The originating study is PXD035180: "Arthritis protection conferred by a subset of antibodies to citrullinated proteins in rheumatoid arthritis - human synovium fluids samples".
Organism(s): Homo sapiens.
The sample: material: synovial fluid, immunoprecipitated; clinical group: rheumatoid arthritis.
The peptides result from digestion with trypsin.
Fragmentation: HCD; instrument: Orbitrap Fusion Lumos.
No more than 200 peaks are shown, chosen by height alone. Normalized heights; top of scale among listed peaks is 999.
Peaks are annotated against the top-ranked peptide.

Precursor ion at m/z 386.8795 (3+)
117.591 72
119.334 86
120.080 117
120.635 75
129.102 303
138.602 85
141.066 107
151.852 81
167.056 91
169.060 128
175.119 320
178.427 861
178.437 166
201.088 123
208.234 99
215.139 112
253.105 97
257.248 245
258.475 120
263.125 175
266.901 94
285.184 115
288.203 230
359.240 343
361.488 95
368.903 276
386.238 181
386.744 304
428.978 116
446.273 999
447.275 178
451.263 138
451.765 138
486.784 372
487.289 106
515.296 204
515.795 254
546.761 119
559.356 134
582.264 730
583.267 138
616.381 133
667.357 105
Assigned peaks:
  175.119 y(1) +R
  288.203 y(2) +I
  359.240 y(3) +A
  446.273 y(4) +S
  559.356 y(5) +L
  616.381 y(6) +G
  451.263 y(8)^2+ +ER
  486.784 y(9)^2+ +A
  515.296 y(10)^2+ +G
  169.060 b(2)-H2O
  263.125 b(5)-H2O^2+
  582.264 b(6)-H2O
  201.088 int(AE)
  447.275 y(4) isotope
  451.765 y(8)^2+ isotope
  487.289 y(9)^2+ isotope
  515.795 y(10)^2+ isotope
  583.267 b(6)-H2O isotope
Proposed peptides:
1) EGAERGLSAIR (high)
Modified residues: none
Chemical formula: C47H83N17O17
Theoretical neutral mass: 1157.6153 Da
Matched intensity: 54%
Backbone bonds with an ion: 9 of 10
Source protein: Apolipoprotein E (APOE, P02649)
Species: Homo sapiens
Neutral mass: 1157.617 Da
Order not fixed by the main ion series: E4-R5